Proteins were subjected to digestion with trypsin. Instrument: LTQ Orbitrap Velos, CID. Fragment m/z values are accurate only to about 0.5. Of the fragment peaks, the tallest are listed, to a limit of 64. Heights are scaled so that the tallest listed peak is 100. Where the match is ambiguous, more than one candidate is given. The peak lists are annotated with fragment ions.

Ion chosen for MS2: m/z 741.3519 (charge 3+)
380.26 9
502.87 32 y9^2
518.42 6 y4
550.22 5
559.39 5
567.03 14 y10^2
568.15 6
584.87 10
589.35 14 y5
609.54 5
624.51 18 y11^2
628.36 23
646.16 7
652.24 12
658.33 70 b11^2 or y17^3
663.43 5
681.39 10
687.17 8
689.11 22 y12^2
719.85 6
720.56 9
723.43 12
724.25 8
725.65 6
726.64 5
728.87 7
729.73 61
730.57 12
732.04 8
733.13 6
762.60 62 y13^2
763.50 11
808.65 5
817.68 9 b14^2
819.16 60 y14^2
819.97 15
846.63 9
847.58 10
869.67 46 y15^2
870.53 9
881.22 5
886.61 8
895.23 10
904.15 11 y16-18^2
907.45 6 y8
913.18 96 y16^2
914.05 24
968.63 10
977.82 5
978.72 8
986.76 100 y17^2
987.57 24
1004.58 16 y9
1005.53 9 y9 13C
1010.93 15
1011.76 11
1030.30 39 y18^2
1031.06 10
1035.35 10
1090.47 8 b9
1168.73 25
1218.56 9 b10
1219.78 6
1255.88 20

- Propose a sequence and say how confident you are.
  {"YSFSTIM(ox)EDKPGNFAELTR": 0.99}